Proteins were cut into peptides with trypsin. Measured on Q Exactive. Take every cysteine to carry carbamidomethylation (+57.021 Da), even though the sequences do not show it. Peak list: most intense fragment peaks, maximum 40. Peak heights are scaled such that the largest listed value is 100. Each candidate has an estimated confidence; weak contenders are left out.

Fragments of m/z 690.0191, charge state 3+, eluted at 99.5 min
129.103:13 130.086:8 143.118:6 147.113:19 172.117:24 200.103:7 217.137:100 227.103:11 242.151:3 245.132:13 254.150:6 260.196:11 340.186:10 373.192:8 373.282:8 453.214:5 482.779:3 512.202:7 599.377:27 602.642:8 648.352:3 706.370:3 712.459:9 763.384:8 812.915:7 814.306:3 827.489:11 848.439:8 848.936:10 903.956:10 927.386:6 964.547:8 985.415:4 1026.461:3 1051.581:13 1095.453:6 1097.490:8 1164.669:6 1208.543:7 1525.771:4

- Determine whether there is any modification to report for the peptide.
  No.

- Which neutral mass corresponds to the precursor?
  The neutral mass is 2067.035 Da, from (m/z − 1.00728) × 3.

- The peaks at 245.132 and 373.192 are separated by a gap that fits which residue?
  Observed difference: 128.060. Matching residue: glutamine (Q). Residue mass: 128.059.

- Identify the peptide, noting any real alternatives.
  MIQAVDDMLSHDIPELLK - 99%

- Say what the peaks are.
  129.10 = y1-H2O+, 130.09 = y1-NH3+, 147.11 = y1+, 200.10 = int(QA), 217.14 = a2+, 227.10 = int(PE), 242.15 = int(IQ), 245.13 = b2+, 260.20 = y2+, 340.19 = int(IPE), 373.19 = b3+, 373.28 = y3+, 482.78 = y8++, 599.38 = y5+, 648.35 = y11++, 712.46 = y6+, 763.38 = y13++, 812.92 = y14++, 827.49 = y7+, 848.44 = y15++, 848.94 = y15++ isotope, 903.96 = y16-NH3++, 964.55 = y8+, 1051.58 = y9+, 1164.67 = y10+, 1525.77 = y13+